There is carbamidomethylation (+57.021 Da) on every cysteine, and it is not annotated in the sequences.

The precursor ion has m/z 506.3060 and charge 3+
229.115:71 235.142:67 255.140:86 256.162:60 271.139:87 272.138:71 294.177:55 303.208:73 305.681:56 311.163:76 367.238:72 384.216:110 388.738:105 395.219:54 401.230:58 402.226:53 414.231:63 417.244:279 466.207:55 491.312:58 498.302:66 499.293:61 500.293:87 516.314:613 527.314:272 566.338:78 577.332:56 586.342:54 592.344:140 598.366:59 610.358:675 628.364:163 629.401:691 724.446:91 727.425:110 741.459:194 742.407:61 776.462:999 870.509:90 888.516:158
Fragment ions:
mz,ion
303.208,y3 +GVK
417.244,y4 +N
516.314,y5 +V
629.401,y6 +L
776.462,y7 +F
388.738,y7++
414.231,b4
527.314,b5 +L
628.364,b6 +T
741.459,b7 +I
888.516,b8 +F
499.293,y5-NH3
610.358,b6-H2O
305.681,b6-H2O++
870.509,b8-H2O
271.139,int. VNG
Best candidate: SKTPLTIFLVNGVK - firm, 99%
Molecular formula: C71H121N17O19; Monoisotopic mass: 1515.9025 Da; Backbone bonds with an ion: 8 of 13; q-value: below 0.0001; From protein: RNA-binding protein Hfq (hfq, B8GW92); Location: 20-33; Taxon: Caulobacter vibrioides; Observed mass: 1515.896 Da

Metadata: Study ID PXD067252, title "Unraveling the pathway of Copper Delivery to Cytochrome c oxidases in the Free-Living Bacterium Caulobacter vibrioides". The sample under study is from Caulobacter vibrioides NA1000. The sample: strain: NA1000; material: whole cells. The proteins were cleaved with trypsin. Which instrument? timsTOF Pro.